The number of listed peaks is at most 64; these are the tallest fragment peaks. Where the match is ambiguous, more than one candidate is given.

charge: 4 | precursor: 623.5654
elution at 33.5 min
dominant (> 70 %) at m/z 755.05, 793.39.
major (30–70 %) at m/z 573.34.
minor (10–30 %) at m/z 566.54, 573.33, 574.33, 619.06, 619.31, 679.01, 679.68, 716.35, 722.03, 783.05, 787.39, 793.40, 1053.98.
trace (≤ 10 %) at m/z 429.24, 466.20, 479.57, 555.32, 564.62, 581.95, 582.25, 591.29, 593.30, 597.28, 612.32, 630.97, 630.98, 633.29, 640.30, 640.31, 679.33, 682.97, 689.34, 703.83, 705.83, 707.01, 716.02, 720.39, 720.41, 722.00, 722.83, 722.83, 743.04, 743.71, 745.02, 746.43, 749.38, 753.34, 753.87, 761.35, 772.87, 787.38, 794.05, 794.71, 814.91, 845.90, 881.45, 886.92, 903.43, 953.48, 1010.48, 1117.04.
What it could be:
1. IDVEEALRENHAEQHFPSNKK	99%
Modified residues: none; Calculated mass: 2490.2251 Da; Error: +2.9 ppm; Matched intensity: 53%; From protein: Dihydromethanophenazine:CoB--CoM heterodisulfide reductase subunit D (NEF87_004857, A0ABY6HYH4); Order not shown by the fragments: L7-E9, N10-H11, P17-K21
Labelled peaks: 429.24 (y7(2+)), 466.20 (internal HAEQ), 479.57 (y12(3+)), 555.32 (y5-H2O), 566.54 (y19(4+)), 573.34 (y5), 591.29 (b15(3+)), 593.30 (y10(2+)), 612.32 (y15(3+)), 619.06 (prec-H2O(4+)), 619.31 (prec-NH3(4+)), 640.30 (b16(3+)), 679.01 (y17(3+)), 689.34 (b12(2+)), 720.41 (y6), 722.03 (y18(3+)), 753.87 (b13(2+)), 755.05 (y19(3+)), 793.39 (y20(3+)), 953.48 (y16(2+))

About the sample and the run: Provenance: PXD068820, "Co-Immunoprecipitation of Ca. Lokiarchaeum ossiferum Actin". In terms of species, the sample is from Candidatus Lokiarchaeum ossiferum. The sample: material: formaldehyde-crosslinked cell lysate; treatment: IgG beads (control); extract: immunoprecipitation, on-bead digest. The protease here was trypsin. The mass spectrometer used for acquisition was timsTOF HT.